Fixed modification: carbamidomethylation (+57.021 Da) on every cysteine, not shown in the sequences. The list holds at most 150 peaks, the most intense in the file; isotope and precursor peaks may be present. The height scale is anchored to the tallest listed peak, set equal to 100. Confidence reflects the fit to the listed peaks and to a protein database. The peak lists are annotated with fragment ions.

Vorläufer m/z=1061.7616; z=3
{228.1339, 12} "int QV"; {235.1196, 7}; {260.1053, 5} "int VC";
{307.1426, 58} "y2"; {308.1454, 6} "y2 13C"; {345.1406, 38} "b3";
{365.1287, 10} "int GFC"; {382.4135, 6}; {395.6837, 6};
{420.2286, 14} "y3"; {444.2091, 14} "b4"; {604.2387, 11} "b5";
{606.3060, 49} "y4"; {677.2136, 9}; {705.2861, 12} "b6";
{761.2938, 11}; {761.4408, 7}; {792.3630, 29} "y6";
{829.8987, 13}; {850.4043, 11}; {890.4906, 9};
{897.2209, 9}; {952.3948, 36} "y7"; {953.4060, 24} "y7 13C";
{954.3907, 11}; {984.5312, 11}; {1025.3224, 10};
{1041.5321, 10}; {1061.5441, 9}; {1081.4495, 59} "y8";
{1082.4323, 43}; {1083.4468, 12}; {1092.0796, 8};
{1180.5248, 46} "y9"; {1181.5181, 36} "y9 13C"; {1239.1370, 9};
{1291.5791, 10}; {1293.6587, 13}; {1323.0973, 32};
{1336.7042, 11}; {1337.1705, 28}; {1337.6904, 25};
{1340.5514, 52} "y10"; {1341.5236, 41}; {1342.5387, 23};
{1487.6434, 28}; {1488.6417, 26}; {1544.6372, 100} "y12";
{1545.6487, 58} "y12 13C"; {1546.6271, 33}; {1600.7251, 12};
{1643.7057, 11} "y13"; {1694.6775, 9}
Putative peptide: SEQVCTSCEDNASAVGFCVECGEWLCK as its M+1 isotope (90%)
Chemical formula: C128H196N36O49S5
Backbone bonds with an ion: 14 of 26
Protein match: E3 ubiquitin-protein ligase TRIM33 (TRIM33, Q9UPN9)
Position in protein: 213-239
Stretches of unproven order: S1-Q3, S7-A14, G16-F17, G22-E23, C26-K27

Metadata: Organism: Homo sapiens. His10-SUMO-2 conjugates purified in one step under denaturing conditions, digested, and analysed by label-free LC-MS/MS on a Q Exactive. The sample: strain: U2OS; treatment: hydroxyurea; time: 2 h; extract: His10-SUMO-2 conjugate purification (denaturing). The digesting enzyme was trypsin. The data were collected using HCD fragmentation.